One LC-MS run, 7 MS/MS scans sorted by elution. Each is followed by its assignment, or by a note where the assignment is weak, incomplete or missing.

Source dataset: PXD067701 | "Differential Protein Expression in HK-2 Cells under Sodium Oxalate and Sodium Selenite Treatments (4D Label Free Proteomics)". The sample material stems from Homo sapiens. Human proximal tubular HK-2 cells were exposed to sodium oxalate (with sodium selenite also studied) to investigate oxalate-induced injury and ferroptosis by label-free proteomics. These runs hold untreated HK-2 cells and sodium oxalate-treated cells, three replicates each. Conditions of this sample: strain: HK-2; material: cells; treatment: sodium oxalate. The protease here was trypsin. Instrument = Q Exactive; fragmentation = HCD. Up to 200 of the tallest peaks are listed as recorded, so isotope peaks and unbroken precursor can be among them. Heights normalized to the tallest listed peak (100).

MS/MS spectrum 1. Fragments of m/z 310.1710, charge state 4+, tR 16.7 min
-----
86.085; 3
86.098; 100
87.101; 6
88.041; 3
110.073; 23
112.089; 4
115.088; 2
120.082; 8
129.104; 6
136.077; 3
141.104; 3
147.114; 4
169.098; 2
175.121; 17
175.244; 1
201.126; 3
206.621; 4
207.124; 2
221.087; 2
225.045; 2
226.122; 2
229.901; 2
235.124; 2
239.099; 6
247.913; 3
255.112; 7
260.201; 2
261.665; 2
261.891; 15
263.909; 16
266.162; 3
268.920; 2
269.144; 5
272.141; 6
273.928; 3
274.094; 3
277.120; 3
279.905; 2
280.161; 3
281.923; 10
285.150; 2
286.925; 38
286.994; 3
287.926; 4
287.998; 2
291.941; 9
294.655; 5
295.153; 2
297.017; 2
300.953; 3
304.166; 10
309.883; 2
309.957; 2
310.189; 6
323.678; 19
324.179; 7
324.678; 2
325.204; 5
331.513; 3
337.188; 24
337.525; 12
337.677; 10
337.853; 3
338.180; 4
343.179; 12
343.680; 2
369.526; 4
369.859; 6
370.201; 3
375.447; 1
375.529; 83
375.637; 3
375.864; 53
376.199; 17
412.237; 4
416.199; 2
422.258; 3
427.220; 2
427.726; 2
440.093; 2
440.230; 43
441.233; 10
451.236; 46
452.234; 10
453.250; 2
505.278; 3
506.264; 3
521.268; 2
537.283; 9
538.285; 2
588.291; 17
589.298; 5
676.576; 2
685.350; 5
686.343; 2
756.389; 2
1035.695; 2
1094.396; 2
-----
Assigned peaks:
y1+ 175.121
y2+ 304.166
y3+ 451.236
y3++ 226.122
y4+ 588.291
y4++ 294.655
y5+ 685.350
y5++ 343.179
y6+ 756.389
y7++ 427.220
y7+++ 285.150
y8++ 505.278
y8+++ 337.188
y9+++ 375.529
a2+ 201.126
int PA-CO 141.104
int PA 169.098
int PH 235.124
int DR 272.141
int FE 277.120
int RPA 325.204
int RPAP 422.258
int DRPA 440.230
Imm-L/I 86.098
Imm-D 88.041
Imm-H 110.073
Imm-R-NH3 112.089
Imm-F 120.082
Imm-L/I 13C 87.101
y4++ 13C 295.153
y8+++ 13C 337.525
y5++ 13C 343.680
y9+++ 13C 375.864
y9+++ 13C2 376.199
y7++ 13C 427.726
int DRPA 13C 441.233
y3+ 13C 452.234
y4+ 13C 589.298
Sequences that fit:
#1 IDRPAPHFER, probability 99%
Formula: C55H84N18O15
Calculated mass: 1236.6364 Da
Intensity explained: 67%
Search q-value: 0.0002
Precursor neutral mass: 1236.655 Da
Order not shown by the fragments: none

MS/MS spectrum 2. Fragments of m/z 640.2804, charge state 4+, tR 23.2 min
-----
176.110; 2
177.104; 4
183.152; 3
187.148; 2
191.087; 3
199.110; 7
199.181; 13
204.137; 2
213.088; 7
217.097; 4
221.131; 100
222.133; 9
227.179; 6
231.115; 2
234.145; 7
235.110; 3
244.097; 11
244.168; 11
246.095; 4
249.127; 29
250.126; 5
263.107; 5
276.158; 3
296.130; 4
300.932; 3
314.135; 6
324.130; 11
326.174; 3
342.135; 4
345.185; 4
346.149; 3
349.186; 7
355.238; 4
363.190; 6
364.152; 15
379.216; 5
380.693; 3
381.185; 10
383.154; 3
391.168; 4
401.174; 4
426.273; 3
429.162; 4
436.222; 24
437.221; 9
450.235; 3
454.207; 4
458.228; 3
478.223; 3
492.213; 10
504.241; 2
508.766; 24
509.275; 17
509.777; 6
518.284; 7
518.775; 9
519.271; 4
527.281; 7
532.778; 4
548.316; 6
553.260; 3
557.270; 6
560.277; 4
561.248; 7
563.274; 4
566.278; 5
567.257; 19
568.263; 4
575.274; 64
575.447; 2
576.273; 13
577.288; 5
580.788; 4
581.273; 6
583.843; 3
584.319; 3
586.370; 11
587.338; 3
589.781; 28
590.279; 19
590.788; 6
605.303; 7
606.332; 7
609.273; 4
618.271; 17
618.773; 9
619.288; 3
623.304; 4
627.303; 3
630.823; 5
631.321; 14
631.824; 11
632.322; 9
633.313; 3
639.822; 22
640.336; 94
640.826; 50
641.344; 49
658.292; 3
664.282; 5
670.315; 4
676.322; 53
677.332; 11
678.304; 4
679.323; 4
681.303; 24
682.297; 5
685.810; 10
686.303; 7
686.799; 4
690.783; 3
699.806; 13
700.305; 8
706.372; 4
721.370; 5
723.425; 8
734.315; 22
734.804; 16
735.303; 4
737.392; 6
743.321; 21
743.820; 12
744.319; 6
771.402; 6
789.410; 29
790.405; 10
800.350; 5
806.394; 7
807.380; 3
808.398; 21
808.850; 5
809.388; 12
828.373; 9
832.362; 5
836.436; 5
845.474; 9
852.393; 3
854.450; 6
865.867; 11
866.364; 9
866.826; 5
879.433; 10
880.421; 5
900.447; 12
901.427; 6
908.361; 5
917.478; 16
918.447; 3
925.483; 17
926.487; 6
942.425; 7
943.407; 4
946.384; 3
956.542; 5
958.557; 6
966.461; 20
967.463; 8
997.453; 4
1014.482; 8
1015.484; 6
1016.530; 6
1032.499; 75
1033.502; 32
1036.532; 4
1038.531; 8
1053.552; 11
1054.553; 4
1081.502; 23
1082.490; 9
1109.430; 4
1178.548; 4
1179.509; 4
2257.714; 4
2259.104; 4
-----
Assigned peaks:
y3+ 349.186
y4+ 436.222
y5+ 567.257
y6+ 681.303
y7+ 828.373
y8+ 942.425
y12++ 690.783
b8++ 380.693
b11++ 561.248
b13++ 618.271
b14++ 699.806
b15++ 743.321
b16++ 808.850
b17++ 865.867
y6-NH3+ 664.282
b13-H2O++ 609.273
b15-H2O++ 734.315
b15-NH3++ 734.804
y5+ 13C 568.263
b13++ 13C 618.773
b14++ 13C 700.305
b15-NH3++ 13C 735.303
b15++ 13C 743.820
b15++ 13C2 744.319
b17++ 13C 866.364
Sequences that fit:
#1 GPPSR[Methyl]GGHMDDGGYSMNFNMSSSR, probability 30%
Precursor neutral mass: 2557.092 Da

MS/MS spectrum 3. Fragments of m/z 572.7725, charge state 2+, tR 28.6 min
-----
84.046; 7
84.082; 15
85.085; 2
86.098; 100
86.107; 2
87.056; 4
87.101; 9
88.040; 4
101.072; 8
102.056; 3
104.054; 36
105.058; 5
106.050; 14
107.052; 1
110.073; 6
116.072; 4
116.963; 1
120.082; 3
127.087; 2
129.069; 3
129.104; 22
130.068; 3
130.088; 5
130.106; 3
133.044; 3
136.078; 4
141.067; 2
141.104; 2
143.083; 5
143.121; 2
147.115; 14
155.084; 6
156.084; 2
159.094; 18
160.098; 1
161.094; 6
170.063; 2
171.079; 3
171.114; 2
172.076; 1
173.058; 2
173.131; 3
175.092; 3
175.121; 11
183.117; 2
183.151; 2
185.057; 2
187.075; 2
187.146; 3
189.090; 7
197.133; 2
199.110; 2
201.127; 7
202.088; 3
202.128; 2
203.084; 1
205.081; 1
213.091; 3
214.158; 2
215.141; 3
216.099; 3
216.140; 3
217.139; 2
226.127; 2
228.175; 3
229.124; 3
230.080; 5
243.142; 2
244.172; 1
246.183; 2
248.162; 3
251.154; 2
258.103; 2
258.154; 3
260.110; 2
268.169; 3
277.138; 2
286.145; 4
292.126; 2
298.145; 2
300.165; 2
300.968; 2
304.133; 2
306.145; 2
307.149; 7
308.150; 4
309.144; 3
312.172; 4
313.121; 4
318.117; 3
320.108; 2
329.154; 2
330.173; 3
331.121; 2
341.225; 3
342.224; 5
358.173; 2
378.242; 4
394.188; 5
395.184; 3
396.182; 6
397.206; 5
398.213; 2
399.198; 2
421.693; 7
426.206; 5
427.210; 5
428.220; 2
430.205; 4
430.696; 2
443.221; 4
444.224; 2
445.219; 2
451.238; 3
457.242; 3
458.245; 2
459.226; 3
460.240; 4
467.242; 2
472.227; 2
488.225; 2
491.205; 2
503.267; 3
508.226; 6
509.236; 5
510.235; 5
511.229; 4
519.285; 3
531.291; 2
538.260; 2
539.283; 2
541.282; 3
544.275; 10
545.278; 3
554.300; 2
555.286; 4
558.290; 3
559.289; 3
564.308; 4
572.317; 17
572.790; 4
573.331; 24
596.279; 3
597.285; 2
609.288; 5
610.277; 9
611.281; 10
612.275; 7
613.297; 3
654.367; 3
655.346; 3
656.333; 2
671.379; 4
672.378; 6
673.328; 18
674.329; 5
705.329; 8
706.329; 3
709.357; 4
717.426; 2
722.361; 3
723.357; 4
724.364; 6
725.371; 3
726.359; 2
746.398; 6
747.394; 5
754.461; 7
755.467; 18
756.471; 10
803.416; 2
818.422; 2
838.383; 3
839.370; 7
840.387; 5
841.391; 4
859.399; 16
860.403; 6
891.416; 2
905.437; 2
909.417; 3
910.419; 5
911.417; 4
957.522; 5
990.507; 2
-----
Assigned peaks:
y1+ 175.121
y3+ 443.221
y4+ 544.275
y5+ 673.328
y6+ 859.399
y6++ 430.205
b2+ 173.058
b3+ 286.145
b4+ 472.227
y6-NH3++ 421.693
a1+ 88.040
Imm-E-H2O 84.046
Imm-L/I 86.098
Imm-E 102.056
Imm-M 104.054
Imm-H 110.073
Imm-W 159.094
Imm-L/I 13C 87.101
Imm-M 13C 105.058
Imm-W 13C 160.098
y3+ 13C 444.224
y4+ 13C 545.278
y5+ 13C 674.329
y6+ 13C 860.403
Sequences that fit:
#1 DGLWETMHR, probability 50%
Precursor neutral mass: 1143.530 Da

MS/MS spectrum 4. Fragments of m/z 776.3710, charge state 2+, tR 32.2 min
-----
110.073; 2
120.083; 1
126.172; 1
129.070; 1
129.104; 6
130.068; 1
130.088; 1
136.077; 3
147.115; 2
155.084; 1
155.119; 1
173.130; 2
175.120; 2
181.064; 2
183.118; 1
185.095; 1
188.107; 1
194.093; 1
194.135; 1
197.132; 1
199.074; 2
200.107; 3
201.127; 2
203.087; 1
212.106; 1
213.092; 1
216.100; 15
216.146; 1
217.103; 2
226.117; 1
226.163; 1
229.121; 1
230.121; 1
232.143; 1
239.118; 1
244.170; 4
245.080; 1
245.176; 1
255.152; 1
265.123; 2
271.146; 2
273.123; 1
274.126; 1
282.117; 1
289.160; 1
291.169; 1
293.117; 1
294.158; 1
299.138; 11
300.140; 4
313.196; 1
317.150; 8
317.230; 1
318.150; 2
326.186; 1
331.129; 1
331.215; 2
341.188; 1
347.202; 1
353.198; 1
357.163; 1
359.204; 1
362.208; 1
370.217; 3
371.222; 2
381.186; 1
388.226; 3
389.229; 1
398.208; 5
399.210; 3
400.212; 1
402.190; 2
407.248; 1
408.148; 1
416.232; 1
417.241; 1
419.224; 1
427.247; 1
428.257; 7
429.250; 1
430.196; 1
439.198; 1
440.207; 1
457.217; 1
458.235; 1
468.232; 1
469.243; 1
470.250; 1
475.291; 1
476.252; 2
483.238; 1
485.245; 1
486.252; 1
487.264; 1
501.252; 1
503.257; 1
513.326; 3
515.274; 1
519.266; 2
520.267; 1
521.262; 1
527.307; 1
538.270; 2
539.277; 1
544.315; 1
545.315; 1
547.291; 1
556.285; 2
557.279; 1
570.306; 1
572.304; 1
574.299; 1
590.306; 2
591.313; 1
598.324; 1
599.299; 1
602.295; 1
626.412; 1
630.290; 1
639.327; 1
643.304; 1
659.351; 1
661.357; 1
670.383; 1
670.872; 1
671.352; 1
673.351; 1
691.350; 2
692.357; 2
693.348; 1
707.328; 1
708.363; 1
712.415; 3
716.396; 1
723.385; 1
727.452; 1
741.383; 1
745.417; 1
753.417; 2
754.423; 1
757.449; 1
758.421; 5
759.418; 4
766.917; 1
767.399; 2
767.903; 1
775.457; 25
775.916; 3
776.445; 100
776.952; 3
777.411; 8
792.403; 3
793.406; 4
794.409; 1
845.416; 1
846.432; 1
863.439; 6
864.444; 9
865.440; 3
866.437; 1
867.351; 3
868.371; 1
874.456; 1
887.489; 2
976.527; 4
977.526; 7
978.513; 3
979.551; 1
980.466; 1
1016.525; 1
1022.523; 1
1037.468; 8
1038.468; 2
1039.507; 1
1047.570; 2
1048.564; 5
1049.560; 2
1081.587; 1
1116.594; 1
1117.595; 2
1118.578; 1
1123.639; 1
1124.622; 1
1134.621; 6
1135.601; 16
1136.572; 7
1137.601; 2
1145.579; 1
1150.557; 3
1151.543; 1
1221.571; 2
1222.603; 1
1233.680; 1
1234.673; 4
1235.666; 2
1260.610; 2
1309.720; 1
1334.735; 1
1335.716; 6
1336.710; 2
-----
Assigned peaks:
y1+ 147.115
y4+ 419.224
y5+ 476.252
y6+ 547.291
y7+ 707.328
y8+ 867.351
y10+ 1037.468
y11+ 1150.557
y12+ 1221.571
b2+ 129.070
b3+ 200.107
b5+ 402.190
b6+ 515.274
b7+ 572.304
b9+ 845.416
y1-H2O+ 129.104
y1-NH3+ 130.088
y5-H2O+ 458.235
y12-H2O++ 602.295
y10+ 13C 1038.468
Sequences that fit:
#1 GAAMALGIC[Carbamidomethyl]C[Carbamidomethyl]AGTGNK, probability 90%
Formula: C61H106N20O21S3
Calculated mass: 1550.7004 Da
Intensity explained: 8%
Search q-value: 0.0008
Organism: Homo sapiens
Precursor neutral mass: 1550.727 Da
Order not shown by the fragments: G1-A2, T13-N15

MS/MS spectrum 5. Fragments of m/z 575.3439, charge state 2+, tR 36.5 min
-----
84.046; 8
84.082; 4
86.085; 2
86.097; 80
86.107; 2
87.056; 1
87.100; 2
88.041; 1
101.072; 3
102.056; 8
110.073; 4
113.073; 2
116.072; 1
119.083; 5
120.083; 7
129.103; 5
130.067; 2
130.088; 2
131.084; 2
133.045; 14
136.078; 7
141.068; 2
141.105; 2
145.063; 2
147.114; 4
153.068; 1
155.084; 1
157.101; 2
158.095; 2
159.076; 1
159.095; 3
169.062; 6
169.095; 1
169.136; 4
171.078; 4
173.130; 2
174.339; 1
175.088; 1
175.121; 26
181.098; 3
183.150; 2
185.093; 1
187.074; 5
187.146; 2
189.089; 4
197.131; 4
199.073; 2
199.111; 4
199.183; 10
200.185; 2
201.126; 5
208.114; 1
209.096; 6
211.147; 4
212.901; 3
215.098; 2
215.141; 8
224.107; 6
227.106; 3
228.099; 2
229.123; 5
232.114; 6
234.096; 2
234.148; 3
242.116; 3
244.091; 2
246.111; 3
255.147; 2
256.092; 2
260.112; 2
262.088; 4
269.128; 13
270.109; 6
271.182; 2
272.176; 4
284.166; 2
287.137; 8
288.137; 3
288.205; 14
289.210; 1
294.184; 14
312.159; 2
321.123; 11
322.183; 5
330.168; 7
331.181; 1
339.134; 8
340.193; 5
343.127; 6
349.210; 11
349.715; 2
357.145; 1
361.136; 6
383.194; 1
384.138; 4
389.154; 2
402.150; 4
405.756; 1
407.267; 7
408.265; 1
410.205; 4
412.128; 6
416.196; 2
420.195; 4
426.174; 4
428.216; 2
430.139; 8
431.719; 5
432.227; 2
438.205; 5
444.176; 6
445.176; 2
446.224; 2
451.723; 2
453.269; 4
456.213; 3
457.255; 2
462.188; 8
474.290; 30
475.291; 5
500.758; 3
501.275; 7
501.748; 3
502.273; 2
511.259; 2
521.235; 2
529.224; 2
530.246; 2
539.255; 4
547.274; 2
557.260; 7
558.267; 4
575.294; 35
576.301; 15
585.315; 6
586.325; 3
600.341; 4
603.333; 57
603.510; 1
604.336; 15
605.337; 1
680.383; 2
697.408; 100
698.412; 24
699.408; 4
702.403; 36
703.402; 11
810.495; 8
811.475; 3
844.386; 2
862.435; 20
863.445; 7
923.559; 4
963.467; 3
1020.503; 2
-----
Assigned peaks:
y1+ 175.121
y2+ 272.176
y4+ 501.275
y5+ 600.341
y6+ 697.408
y6++ 349.210
y7+ 810.495
y7++ 405.756
y8+ 923.559
b2+ 227.106
b3+ 340.193
b4+ 453.269
y1-NH3+ 158.095
y2-NH3+ 255.147
y6-NH3+ 680.383
b2-H2O+ 209.096
b3-H2O+ 322.183
a1+ 102.056
a2+ 199.111
Imm-E-H2O 84.046
Imm-L/I 86.097
Imm-Q 101.072
Imm-L/I 13C 87.100
y6++ 13C 349.715
y6+ 13C 698.412
Sequences that fit:
#1 EPIIPVTQPR, probability 99%
Formula: C52H88N14O15
Calculated mass: 1148.6554 Da
Intensity explained: 32%
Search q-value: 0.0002
Organism: Homo sapiens
Precursor neutral mass: 1148.673 Da
Order not shown by the fragments: E1-P2, T7-Q8

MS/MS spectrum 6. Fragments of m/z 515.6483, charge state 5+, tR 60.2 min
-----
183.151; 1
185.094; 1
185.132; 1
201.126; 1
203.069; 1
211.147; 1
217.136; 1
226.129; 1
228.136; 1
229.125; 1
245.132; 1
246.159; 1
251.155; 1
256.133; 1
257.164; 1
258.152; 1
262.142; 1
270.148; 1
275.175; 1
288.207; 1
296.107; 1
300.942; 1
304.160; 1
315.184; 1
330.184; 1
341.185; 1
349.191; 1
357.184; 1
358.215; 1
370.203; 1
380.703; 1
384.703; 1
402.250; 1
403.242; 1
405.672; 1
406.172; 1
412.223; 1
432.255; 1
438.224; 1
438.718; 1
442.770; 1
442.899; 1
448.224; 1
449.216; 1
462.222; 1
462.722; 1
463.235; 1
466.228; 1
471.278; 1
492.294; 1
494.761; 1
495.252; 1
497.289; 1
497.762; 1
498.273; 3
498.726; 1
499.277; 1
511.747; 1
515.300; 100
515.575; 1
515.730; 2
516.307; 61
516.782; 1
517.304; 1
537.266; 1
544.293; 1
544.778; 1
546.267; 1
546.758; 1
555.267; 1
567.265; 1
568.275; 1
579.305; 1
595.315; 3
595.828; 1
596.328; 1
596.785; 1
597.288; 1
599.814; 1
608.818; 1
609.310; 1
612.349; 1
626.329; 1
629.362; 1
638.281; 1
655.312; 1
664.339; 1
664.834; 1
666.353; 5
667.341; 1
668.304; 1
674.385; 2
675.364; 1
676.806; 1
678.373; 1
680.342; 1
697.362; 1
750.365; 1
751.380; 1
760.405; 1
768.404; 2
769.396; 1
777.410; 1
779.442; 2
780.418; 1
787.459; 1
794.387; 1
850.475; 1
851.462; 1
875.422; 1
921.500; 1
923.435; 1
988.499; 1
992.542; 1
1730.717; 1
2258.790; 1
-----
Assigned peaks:
y2+ 288.207
y3+ 402.250
y5+ 680.342
y6+ 794.387
y7++ 466.228
y9++ 596.785
y10++ 676.806
b2+ 251.155
b6++ 405.672
b7+ 923.435
b7++ 462.222
b8++ 511.747
b9++ 555.267
b9-H2O++ 546.267
b6++ 13C 406.172
b7++ 13C 462.722
y9++ 13C 597.288
Sequences that fit:
#1 IHFC[Carbamidomethyl]HDLVSLC[Carbamidomethyl]NFHNYDNLR, probability 90%
Formula: C113H164N34O32S2
Calculated mass: 2573.1692 Da
Intensity explained: 4%
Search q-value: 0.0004
Organism: Homo sapiens
Precursor neutral mass: 2573.205 Da
Order not shown by the fragments: I1-H2, F3-D6, N12-F13, Y16-D17, L19-R20

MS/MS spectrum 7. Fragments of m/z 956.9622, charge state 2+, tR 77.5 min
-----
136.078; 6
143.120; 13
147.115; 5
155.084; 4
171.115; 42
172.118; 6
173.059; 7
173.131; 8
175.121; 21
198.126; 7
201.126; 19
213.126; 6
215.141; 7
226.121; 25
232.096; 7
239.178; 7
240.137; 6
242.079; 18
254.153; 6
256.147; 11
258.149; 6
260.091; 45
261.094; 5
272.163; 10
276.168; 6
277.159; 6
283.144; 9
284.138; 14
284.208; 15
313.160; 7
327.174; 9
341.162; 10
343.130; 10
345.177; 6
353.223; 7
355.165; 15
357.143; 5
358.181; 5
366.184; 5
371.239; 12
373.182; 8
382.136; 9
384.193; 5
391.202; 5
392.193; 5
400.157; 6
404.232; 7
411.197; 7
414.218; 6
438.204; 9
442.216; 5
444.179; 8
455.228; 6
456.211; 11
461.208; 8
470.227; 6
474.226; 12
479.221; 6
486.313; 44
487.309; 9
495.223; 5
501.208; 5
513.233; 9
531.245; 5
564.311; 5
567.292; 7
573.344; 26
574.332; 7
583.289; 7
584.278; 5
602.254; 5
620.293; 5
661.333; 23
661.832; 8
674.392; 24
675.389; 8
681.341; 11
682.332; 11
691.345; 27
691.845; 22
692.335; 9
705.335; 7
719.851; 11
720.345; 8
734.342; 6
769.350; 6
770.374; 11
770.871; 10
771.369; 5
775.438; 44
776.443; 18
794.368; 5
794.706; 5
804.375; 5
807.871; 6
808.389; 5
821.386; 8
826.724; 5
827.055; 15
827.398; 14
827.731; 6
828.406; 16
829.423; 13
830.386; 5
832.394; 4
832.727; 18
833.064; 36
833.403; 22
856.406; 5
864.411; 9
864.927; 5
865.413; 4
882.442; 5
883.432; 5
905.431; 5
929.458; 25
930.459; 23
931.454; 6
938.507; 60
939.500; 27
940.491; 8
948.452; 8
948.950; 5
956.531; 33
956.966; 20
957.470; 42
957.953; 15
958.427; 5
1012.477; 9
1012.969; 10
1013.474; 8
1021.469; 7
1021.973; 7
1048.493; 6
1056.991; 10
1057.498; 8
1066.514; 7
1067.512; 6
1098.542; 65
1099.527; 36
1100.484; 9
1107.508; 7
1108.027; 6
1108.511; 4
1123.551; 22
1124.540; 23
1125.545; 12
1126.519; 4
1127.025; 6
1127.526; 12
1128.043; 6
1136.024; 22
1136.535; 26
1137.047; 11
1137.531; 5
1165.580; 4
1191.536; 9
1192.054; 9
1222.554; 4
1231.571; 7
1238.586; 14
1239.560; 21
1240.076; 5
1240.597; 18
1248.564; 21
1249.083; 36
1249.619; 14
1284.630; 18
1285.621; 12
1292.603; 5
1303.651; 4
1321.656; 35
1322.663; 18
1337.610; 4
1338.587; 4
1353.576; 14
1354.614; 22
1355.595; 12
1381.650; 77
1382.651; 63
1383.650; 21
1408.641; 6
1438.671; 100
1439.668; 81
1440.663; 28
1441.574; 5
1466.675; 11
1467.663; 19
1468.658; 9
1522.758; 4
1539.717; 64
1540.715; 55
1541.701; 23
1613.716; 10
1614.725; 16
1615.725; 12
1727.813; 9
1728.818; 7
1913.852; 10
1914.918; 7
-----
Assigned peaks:
y1+ 175.121
y2+ 276.168
y3+ 404.232
y4+ 567.292
y5+ 681.341
y6+ 828.406
y7+ 929.458
y8+ 1066.514
y9+ 1123.551
y10+ 1238.586
y11+ 1353.576
y12+ 1466.675
y13+ 1613.716
y8-H2O+ 1048.493
a3+ 272.163
precursor-NH3++ 948.452
Imm-Y 136.078
y7+ 13C 930.459
y7+ 13C2 931.454
precursor-NH3++ 13C 948.950
y8+ 13C 1067.512
y13+ 13C 1614.725
y13+ 13C2 1615.725
Sequences that fit:
#1 GELFLDDGHTFNYQTR, probability 90%
Formula: C85H121N23O28
Calculated mass: 1911.8751 Da
Intensity explained: 10%
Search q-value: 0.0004
Organism: Homo sapiens
Precursor neutral mass: 1911.910 Da
Order not shown by the fragments: G1-L3